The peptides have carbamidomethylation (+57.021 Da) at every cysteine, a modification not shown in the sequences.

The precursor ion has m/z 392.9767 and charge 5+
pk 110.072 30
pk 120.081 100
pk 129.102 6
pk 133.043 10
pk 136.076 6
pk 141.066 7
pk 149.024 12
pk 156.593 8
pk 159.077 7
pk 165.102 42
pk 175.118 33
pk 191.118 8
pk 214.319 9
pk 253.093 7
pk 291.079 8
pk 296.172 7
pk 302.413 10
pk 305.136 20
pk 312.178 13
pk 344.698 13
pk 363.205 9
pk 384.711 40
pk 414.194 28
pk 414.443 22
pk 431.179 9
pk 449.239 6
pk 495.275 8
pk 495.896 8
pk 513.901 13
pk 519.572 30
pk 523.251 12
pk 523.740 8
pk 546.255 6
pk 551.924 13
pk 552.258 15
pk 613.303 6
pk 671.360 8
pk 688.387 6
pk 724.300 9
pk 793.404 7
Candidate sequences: {"FCPARPWGQHDCHHR": "99%"}
Modified residues: only the fixed ones | Elemental formula: C84H117N31O21S2 | Theoretical neutral mass: 1959.8482 Da | Explained intensity: 50% | Backbone bonds with an ion: 9 of 14 | Protein's organism: Homo sapiens | Order taken from the database: F1-C2, R5-Q9
Peaks accounted for:
110.07,H immonium
120.08,F immonium
133.04,C(cam) immonium
156.59,y2++
175.12,y1
253.09,int(HD)
305.14,y4++
312.18,y2
431.18,y6++
449.24,y3
495.90,y11+++
519.57,y12+++
551.92,y13+++
552.26,y13+++ iso1
724.30,y5

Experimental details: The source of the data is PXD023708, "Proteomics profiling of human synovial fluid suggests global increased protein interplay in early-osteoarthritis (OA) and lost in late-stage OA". Derived from Homo sapiens. Recorded for this sample: material: synovial fluid; clinical group: knee osteoarthritis. The proteins had been digested by trypsin. MS instrument: Q Exactive HF-X | fragmentation: HCD.